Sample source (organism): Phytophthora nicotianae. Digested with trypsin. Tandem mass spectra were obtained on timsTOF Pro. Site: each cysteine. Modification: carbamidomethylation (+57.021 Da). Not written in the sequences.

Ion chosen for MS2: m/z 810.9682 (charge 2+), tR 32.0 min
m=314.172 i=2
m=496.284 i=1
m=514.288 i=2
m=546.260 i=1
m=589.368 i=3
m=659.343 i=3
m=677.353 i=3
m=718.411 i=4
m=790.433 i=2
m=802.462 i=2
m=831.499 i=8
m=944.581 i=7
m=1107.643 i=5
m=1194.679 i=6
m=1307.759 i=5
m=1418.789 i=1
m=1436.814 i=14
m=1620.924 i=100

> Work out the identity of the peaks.
314.172 is b3; 514.288 is b5; 589.368 is y5; 659.343 is b6-18; 677.353 is b6; 718.411 is y6; 790.433 is b7; 831.499 is y7; 944.581 is y8; 1107.643 is y9; 1194.679 is y10; 1307.759 is y11; 1418.789 is y12-18; 1436.814 is y12; 1620.924 is precursor

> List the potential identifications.
AIELSYILESNIKK, probability 99%

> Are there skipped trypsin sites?
Missed sites: 1, after K13.